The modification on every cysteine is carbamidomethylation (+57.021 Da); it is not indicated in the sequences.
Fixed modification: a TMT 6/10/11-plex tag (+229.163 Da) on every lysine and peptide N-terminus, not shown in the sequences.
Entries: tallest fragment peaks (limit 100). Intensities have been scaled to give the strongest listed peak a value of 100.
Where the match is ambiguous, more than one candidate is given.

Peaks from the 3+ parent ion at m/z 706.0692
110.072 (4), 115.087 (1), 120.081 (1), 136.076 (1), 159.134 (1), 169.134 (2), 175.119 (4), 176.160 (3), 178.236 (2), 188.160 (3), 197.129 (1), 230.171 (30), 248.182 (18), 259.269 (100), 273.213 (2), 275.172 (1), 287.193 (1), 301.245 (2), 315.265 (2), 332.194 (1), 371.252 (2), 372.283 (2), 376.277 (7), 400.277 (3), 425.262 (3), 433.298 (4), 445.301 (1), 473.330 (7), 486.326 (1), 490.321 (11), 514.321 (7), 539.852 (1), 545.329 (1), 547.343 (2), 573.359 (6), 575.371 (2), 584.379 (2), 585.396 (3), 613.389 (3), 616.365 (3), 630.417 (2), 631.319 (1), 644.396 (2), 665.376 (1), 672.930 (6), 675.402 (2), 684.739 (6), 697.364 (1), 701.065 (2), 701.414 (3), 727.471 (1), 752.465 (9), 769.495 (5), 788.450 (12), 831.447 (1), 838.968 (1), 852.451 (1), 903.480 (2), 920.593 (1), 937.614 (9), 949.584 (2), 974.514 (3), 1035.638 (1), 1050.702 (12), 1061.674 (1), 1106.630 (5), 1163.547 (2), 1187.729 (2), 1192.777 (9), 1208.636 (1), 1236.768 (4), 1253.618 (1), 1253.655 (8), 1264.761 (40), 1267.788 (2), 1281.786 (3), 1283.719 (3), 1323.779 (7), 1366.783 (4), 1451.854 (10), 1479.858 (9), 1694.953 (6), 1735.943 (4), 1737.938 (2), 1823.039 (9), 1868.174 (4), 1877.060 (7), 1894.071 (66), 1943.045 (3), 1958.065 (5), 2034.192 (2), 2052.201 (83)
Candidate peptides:
  GINVRPVIADSGAM[+15.9949]GGK, 99%
Molecular formula: C85[13C]8H160N24[15N]2O27S; Calculated mass: 2115.1876 Da; Intensity explained: 30%; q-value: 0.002; From protein: Proline--tRNA ligase (proS, O31755); Position in protein: 189-205; Taxon: Bacillus subtilis; Measured neutral mass: 2115.186 Da; Order not shown by the fragments: P6-I8, S11-A13
Ion assignments:
intact tag 230.17
b1 287.19
a2 372.28
y1 376.28
b2 400.28
b6-NH3 2+ 425.26
y2 433.30
a3 486.33
y3 490.32
b3 514.32
b8 2+ 539.85
y4-CH4SO 573.36
b9 2+ 575.37
a4 585.40
b4 613.39
y5-CH4SO 644.40
prec-CH4SO 3+ 684.74
y6-CH4SO 701.41
b5-NH3 752.47
b5 769.50
y7-CH4SO 788.45
y7 852.45
y8-CH4SO 903.48
y9-CH4SO 974.51
b8-NH3 1061.67
a10 1236.77
b10 1264.76
y12-CH4SO 1283.72
a13 1451.85
b13 1479.86

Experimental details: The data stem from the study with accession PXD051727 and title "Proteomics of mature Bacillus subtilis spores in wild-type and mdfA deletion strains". This sample is of Bacillus subtilis PY79 origin. Experimental condition: strain: PY79; material: mature spores; extract: high pH reversed-phase peptide fraction; fraction: 6. Digestion of the proteins employed trypsin. MS used: Orbitrap Fusion.